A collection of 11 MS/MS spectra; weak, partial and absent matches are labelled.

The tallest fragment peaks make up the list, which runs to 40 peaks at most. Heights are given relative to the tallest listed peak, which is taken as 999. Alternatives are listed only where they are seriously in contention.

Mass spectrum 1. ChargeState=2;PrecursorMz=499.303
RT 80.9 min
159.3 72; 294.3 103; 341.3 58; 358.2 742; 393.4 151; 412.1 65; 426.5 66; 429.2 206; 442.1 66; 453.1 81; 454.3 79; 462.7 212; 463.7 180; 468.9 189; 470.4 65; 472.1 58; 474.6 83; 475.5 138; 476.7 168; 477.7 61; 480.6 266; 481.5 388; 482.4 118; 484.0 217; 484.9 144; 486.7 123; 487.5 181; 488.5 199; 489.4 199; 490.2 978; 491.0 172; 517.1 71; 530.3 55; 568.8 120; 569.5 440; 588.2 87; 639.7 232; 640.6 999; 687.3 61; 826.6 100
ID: unassigned

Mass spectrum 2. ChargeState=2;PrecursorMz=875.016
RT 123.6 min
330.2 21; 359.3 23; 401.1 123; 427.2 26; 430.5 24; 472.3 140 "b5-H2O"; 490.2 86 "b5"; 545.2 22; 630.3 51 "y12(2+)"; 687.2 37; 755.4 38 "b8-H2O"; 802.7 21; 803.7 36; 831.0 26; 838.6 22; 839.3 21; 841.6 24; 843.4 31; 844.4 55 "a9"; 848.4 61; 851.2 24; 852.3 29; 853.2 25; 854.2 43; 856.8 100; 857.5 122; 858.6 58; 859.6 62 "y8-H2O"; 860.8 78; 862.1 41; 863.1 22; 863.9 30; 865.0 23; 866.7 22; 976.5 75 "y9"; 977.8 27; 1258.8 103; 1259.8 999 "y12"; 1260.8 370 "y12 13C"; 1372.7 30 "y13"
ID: FAASIPSVVNVLDAVIK[Label:13C(6)]
Confidence: 60%

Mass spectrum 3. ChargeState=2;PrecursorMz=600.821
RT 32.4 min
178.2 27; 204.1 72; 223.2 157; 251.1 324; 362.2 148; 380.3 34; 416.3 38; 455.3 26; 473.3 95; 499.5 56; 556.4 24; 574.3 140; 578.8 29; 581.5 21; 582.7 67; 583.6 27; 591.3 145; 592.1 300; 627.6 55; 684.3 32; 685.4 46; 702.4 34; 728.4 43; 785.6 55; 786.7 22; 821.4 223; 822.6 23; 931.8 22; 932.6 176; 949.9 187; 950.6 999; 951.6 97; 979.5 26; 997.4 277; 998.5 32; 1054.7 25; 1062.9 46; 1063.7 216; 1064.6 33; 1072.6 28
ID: no reliable match

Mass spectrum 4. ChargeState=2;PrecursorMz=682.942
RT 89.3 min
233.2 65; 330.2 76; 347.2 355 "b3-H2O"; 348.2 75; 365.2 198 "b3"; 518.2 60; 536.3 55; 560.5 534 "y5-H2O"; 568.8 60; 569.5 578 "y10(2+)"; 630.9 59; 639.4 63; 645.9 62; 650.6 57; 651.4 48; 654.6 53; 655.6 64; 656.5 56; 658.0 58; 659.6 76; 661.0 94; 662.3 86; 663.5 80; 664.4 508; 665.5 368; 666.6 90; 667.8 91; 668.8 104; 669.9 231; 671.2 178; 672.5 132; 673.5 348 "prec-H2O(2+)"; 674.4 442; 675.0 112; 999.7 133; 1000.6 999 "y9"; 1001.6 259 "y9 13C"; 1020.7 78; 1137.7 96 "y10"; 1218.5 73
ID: NIHPVIIIQALK[Label:13C(6)]
Confidence: 50%

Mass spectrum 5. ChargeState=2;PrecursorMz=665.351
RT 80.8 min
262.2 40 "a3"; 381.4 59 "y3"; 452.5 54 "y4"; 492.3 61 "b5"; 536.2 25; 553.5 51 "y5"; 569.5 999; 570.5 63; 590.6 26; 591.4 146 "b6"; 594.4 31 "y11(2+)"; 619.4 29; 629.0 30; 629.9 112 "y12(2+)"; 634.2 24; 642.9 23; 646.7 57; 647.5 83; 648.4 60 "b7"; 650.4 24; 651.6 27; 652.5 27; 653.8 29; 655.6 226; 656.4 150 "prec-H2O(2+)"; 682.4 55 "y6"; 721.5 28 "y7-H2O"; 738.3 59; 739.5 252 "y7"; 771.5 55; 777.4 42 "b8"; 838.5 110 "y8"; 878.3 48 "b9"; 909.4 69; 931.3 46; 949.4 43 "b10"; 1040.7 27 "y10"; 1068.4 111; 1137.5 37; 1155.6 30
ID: AAFMAVGETALSR[Label:13C(6)]
Confidence: 99%
Species: Saccharomyces cerevisiae

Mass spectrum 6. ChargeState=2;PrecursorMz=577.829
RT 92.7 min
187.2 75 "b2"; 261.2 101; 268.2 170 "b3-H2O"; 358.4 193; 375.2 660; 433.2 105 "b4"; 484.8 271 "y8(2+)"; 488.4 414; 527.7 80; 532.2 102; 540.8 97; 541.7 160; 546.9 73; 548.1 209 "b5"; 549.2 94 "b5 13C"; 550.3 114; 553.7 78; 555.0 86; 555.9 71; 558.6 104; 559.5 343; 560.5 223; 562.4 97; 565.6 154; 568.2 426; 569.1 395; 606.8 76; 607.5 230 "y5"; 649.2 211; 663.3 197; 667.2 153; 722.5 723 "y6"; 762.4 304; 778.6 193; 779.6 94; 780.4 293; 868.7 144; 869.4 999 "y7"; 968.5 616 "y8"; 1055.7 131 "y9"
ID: VSVFDLINNK[Label:13C(6)]
Confidence: 99%
Species: Saccharomyces cerevisiae

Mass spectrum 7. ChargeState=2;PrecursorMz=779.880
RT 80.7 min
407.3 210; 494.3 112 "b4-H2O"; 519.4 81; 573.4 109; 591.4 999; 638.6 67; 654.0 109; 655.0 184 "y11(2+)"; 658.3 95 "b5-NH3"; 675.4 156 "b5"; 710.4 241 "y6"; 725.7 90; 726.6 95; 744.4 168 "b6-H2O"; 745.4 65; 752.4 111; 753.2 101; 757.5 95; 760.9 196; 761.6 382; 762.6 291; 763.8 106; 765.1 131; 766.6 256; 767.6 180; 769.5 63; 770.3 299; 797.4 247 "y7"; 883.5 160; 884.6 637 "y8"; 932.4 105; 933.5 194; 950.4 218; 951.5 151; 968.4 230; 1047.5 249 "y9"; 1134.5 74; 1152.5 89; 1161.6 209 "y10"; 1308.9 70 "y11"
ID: YSFNYSSLPSPYK[Label:13C(6)]
Confidence: 99%
Species: Saccharomyces cerevisiae

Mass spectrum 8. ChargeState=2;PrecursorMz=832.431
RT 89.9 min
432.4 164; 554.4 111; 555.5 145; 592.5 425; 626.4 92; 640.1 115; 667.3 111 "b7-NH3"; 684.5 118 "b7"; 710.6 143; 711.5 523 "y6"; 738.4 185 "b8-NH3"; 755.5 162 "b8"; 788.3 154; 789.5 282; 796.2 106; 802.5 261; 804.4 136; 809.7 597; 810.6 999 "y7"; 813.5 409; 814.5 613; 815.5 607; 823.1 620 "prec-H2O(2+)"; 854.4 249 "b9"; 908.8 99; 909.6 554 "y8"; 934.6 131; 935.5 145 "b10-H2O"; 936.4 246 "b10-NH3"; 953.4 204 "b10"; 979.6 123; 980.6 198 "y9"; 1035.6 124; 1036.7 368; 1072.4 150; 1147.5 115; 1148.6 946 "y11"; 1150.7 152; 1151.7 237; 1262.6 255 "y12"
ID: GQSENPAAVVLC[Carbamidomethyl]TVGR[Label:13C(6)]
Confidence: 90%
Species: Saccharomyces cerevisiae

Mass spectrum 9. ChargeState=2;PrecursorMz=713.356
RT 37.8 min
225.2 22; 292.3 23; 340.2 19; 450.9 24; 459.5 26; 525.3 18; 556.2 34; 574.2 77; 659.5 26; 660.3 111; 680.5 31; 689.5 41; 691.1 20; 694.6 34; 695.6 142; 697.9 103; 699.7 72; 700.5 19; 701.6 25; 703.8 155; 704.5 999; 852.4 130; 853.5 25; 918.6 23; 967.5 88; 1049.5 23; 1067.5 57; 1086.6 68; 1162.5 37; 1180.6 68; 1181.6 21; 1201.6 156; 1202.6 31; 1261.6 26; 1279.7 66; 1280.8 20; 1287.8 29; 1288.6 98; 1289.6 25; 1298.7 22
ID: no reliable match

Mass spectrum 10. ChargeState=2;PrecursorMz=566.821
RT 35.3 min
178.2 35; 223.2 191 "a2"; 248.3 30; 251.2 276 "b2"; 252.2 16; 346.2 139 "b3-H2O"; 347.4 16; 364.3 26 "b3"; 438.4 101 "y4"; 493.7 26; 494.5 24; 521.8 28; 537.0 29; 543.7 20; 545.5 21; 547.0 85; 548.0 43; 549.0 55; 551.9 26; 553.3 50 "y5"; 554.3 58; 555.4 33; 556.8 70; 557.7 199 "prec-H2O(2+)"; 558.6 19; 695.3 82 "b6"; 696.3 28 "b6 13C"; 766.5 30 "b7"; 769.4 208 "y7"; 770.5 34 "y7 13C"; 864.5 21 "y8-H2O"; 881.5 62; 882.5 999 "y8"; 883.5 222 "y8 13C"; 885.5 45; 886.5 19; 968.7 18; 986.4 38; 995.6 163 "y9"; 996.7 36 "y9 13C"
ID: HIISEDALTK[Label:13C(6)]
Confidence: 99%
Species: Saccharomyces cerevisiae

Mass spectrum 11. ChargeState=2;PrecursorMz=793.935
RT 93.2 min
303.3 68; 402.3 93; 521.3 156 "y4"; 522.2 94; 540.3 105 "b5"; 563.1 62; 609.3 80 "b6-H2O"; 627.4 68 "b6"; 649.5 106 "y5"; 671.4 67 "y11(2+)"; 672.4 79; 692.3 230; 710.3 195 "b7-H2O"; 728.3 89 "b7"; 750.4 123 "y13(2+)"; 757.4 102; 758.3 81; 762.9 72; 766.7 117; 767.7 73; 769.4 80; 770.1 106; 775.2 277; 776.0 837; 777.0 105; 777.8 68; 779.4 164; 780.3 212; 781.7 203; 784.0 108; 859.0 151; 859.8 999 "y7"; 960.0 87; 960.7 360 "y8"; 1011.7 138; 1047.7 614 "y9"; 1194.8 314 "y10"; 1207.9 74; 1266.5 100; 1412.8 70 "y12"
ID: SSAFFSTPIQLVQR[Label:13C(6)]
Confidence: 99%
Species: Saccharomyces cerevisiae

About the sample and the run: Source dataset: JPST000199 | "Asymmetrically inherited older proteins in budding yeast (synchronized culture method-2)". Organism of origin: Saccharomyces cerevisiae. Digestion enzyme: trypsin. Recorded on LTQ Orbitrap. Expect fragment mass errors of up to 0.5 m/z.